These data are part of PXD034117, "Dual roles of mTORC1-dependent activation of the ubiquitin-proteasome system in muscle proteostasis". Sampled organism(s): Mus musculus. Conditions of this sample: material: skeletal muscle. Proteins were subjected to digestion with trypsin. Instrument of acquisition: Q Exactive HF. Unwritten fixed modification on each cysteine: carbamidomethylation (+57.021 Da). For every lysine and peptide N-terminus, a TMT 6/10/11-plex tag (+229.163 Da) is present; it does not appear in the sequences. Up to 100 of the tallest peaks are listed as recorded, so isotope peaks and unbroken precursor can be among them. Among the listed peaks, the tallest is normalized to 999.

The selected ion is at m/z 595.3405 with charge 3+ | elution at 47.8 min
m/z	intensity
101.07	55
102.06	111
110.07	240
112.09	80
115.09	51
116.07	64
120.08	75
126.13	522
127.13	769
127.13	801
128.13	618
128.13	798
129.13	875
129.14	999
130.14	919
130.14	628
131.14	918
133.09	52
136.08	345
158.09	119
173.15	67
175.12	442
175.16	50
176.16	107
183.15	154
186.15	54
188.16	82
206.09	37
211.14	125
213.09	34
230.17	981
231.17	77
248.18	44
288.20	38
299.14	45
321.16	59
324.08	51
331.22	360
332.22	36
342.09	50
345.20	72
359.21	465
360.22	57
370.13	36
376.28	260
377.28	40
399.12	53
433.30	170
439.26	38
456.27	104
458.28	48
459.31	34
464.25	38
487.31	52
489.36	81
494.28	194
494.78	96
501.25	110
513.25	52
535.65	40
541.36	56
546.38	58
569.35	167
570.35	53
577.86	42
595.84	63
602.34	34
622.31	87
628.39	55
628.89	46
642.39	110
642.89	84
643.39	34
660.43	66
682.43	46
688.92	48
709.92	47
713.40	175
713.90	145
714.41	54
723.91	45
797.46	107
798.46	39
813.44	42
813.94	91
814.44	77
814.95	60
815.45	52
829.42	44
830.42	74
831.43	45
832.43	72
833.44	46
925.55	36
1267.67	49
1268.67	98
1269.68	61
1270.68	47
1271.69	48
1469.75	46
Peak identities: y1+ at 175.12, y3+ at 501.25, y5++ at 494.28, y9++ at 713.40, b1+ at 359.21, b2+ at 456.27, b3+ at 569.35, b4+ at 682.43, b5+ at 797.46, b6++ at 577.86, b7++ at 642.39, b8++ at 723.91, y1-NH3+ at 158.09, y2-NH3+ at 321.16, a1+ at 331.22, a3+ at 541.36, int(PLID) at 439.26, int(DKE) at 602.34, int(KEYY) at 813.44, int(PLIDKE) at 925.55, immonium E at 102.06, immonium R-NH3 at 112.09, immonium Y at 136.08, tag ion at 230.17, reporter ion at 126.13, reporter ion at 127.13, reporter ion at 127.13, reporter ion at 128.13, reporter ion at 128.13, reporter ion at 129.13, reporter ion at 129.14, reporter ion at 130.14, reporter ion at 130.14, reporter ion at 131.14, tag ion 13C at 231.17, a1+ 13C at 332.22, b1+ 13C at 360.22, y5++ 13C at 494.78, b3+ 13C at 570.35, b7++ 13C at 642.89, b7++ 13C2 at 643.39, y9++ 13C at 713.90, y9++ 13C2 at 714.41, b5+ 13C at 798.46
Likeliest peptide: EPLIDKEYYR [confident, 99%]
Modifications: only the fixed ones; Theoretical neutral mass: 1782.9922 Da; Mass error: +4.2 ppm; Matched intensity: 77%; Bonds covered: 9 of 9; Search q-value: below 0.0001; From protein: Small ribosomal subunit protein uS7m (Mrps7, Q80X85); Protein positions: 43-52; Organism: Mus musculus; Residues whose order the peaks leave open: none